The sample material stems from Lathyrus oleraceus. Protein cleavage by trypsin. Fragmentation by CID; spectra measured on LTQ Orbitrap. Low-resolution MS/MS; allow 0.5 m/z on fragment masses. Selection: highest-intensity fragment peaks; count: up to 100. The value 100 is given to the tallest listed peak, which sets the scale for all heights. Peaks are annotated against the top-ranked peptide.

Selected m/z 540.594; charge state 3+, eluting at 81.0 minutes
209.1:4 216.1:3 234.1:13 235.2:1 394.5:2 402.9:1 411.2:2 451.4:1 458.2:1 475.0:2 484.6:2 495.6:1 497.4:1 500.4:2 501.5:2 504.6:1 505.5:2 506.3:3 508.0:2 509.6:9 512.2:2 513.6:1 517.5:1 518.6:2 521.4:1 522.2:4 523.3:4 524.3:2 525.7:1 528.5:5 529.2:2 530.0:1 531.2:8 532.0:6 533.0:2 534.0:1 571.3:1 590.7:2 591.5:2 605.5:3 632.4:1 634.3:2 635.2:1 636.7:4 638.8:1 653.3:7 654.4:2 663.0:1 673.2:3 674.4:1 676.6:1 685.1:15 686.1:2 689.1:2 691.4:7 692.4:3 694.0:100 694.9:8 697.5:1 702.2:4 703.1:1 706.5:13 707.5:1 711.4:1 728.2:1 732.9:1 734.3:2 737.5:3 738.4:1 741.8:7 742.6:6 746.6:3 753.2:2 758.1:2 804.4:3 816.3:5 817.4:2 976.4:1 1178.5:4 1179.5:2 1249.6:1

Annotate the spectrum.
234.1 → y2 +SK
691.4 → y6
804.4 → y7 +L
605.5 → y10++ +EIY
706.5 → y12++ +SD
741.8 → y13++ +A
209.1 → b2 +HA
411.2 → b4 +SD
653.3 → b6 +EI
816.3 → b7 +Y
694.0 → b12++
737.5 → b13++ +S
216.1 → y2-H2O
522.2 → b5-H2O
685.1 → b12-H2O++
512.2 → a5
654.4 → b6 iso1
692.4 → y6 iso1
817.4 → b7 iso1

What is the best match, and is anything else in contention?
1. HASDEIYLGERDSK | 99%